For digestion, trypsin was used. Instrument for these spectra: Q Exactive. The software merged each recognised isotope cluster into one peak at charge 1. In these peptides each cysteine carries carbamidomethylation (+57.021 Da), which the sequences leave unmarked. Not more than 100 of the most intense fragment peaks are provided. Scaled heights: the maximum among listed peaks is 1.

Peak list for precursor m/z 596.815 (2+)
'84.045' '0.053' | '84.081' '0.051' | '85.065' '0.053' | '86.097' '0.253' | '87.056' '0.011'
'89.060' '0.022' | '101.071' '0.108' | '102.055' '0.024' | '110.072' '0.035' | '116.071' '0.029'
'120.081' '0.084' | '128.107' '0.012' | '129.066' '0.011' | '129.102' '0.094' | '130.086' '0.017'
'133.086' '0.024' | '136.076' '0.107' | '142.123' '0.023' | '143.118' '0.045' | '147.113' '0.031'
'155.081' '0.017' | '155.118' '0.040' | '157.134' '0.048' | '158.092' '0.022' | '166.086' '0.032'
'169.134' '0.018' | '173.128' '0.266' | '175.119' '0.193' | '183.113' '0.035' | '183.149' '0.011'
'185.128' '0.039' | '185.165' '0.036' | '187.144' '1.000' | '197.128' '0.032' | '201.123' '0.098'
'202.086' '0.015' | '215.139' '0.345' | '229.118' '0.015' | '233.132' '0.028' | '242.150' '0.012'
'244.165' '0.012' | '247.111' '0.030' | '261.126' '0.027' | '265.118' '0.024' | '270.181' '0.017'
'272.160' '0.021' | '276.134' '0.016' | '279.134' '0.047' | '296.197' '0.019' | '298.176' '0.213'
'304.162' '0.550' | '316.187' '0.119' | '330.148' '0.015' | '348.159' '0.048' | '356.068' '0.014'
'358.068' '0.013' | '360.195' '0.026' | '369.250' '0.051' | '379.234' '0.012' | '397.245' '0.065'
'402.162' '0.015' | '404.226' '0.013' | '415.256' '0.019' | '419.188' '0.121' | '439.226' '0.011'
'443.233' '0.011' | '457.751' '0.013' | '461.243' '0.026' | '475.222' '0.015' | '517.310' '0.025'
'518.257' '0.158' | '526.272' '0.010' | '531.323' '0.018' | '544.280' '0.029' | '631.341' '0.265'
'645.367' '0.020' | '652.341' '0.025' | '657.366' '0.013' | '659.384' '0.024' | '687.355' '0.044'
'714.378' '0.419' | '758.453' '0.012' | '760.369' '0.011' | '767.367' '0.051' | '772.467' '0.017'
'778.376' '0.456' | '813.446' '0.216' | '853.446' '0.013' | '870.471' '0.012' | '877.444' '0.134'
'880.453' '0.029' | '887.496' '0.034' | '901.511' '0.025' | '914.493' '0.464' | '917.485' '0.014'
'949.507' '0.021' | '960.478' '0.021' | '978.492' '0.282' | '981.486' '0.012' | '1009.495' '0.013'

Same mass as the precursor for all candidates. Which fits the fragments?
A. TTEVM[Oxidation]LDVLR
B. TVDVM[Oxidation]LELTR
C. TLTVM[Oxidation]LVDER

TLTVM[Oxidation]LVDER, candidate C.

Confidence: 0.99
What each peak is: [(84.045, "Imm-E-H2O"), (86.097, "Imm-L/I"), (102.055, "Imm-E"), (158.092, "y1-NH3"), (173.128, "internal TV-CO"), (175.119, "y1"), (183.113, "internal TV-H2O"), (187.144, "a2"), (197.128, "b2-H2O"), (201.123, "internal TV"), (215.139, "b2"), (233.132, "internal M[Oxidation]L-CO"), (247.111, "internal VM[Oxidation]"), (261.126, "internal M[Oxidation]L"), (298.176, "b3-H2O"), (304.162, "y2"), (316.187, "b3"), (330.148, "internal TVM[Oxidation]-H2O"), (348.159, "internal TVM[Oxidation]"), (360.195, "internal VM[Oxidation]L"), (397.245, "b4-H2O"), (402.162, "y3-NH3"), (415.256, "b4"), (419.188, "y3"), (439.226, "y7++"), (461.243, "internal LTVM[Oxidation]"), (475.222, "internal M[Oxidation]LVD"), (518.257, "y4"), (544.280, "b5-H2O"), (631.341, "y5"), (657.366, "b6-H2O"), (714.378, "y6-CH4SO"), (760.369, "y6-H2O"), (778.376, "y6"), (813.446, "y7-CH4SO"), (877.444, "y7"), (914.493, "y8-CH4SO"), (960.478, "y8-H2O"), (978.492, "y8")]